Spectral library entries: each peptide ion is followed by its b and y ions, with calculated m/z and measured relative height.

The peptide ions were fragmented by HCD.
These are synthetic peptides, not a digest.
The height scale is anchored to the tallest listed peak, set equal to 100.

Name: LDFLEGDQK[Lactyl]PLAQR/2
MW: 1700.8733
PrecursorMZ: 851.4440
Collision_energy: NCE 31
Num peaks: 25
175.12 34 y1
229.12 30 b2
303.18 29 y2
374.21 20 y3
376.19 70 b3
487.30 11 y4
489.27 8 b4
584.35 100 y5
607.31 1 y10++
608.30 1 b10++
618.31 8 b5
675.33 2 b6
700.36 2 b12++
737.39 1 y12++
784.47 22 y6
790.36 2 b7
912.53 26 y7
918.42 2 b8
1027.55 14 y8
1084.57 71 y9
1118.54 5 b9
1213.62 57 y10
1326.70 9 y11
1473.77 2 y12
1588.80 1 y13

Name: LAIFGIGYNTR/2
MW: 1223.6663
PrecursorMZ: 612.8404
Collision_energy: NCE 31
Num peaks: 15
175.12 62 y1
185.13 100 b2
298.21 29 b3
390.21 15 y3
464.24 1 y8++
553.27 14 y4
556.30 5 y10++
610.29 57 y5
672.41 3 b7
723.38 18 y6
780.40 80 y7
927.47 90 y8
949.51 2 b9
1040.55 12 y9
1111.59 10 y10

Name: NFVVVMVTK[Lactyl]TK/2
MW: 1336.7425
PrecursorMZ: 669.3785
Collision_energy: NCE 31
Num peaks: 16
147.11 69 y1
248.16 57 y2
262.12 70 b2
361.19 66 b3
448.28 15 y3
460.26 12 b4
549.32 39 y4
559.32 2 b5
612.36 2 y10++
648.39 22 y5
690.36 2 b6
779.43 27 y6
878.50 28 y7
977.57 100 y8
1076.64 23 y9
1090.60 11 b9

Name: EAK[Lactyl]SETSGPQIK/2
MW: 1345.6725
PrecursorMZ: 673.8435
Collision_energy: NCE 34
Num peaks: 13
147.11 73 y1
201.09 17 b2
260.20 19 y2
401.20 50 b3
485.31 20 y4
542.33 22 y5
629.36 33 y6
718.33 30 b6
730.41 49 y7
859.45 34 y8
946.48 100 y9
1087.49 9 b10
1146.60 8 y10

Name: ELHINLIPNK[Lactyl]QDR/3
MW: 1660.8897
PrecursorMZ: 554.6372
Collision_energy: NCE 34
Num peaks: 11
175.12 51 y1
243.13 3 b2
380.19 12 b3
415.21 26 y6++
418.20 3 y3
493.28 7 b4
607.32 32 b5
618.32 5 y4
720.40 41 b6
732.36 12 y5
829.42 100 y6

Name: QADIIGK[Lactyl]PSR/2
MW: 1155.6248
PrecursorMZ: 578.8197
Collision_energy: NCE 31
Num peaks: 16
175.12 24 y1
200.10 18 b2
262.15 1 y2
315.13 21 b3
359.20 34 y3
365.22 5 y6++
399.72 1 b7++
428.21 14 b4
541.30 1 b5
559.32 28 y4
616.34 100 y5
729.43 55 y6
798.44 1 b7
842.51 16 y7
957.54 22 y8
1028.57 7 y9

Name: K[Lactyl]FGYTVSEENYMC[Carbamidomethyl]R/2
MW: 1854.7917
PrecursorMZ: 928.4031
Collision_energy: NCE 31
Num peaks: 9
175.12 96 y1
348.19 37 b2
405.21 100 b3
466.19 2 y3
568.28 22 b4
669.32 16 b5
761.33 6 b12++
1227.55 11 b10
1508.61 35 y12

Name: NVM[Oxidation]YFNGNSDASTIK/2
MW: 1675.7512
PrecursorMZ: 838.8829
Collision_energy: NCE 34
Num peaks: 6
147.11 14 y1
214.12 100 b2
260.20 1 y2
361.15 2 b3
448.28 26 y4
519.31 12 y5

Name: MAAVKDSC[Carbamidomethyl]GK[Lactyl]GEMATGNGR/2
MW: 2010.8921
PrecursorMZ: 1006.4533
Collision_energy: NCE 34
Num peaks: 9
175.12 69 y1
232.14 20 y2
403.20 46 y4
504.25 54 y5
575.29 39 y6
706.33 51 y7
892.39 100 y9
1092.51 36 y10
1149.53 35 y11

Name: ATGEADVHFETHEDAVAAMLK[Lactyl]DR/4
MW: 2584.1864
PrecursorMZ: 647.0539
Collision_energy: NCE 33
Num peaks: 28
173.09 37 b2
175.12 43 y1
290.15 20 y2
302.18 5 y4++
359.16 4 b4
367.70 9 y5++
490.26 72 y3
603.35 82 y4
712.81 7 b13++
714.35 7 y12++
734.39 69 y5
770.32 51 b14++
805.04 7 y21+++
805.42 62 y6
805.84 44 b15++
855.37 31 b16++
876.46 100 y7
890.89 21 b17++
902.93 11 y15++
926.41 13 b18++
971.46 10 y16++
975.53 26 y8
1020.99 4 y17++
1046.57 14 y9
1078.51 9 y18++
1114.03 4 y19++
1161.59 30 y10
1290.64 9 y11

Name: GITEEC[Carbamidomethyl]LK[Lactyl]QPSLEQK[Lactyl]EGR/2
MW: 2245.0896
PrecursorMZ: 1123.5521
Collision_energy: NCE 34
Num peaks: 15
171.11 2 b2
175.12 4 y1
232.14 5 y2
272.16 3 b3
361.18 4 y3
530.25 3 b5
561.30 5 y4
689.36 7 y5
818.40 4 y6
931.48 3 y7
1018.52 3 y8
1115.57 100 y9
1243.63 22 y10
1443.74 22 y11
1556.83 5 y12

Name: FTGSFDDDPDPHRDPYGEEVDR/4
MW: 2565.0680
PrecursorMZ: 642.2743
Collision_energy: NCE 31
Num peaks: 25
175.12 47 y1
249.12 25 b2
290.15 5 y2
306.14 6 b3
389.21 7 y3
393.18 7 b4
482.72 13 y8++
490.56 20 y12+++
518.26 5 y4
561.26 15 y14+++
618.29 10 y10++
637.94 11 y16+++
686.82 16 y11++
704.32 32 y6
725.31 8 y18+++
735.34 88 y12++
773.32 23 y20+++
841.38 100 y14++
867.38 10 y7
898.90 19 y15++
964.44 58 y8
1013.92 10 y17++
1079.46 6 y9
1087.46 5 y18++
1196.49 3 b21++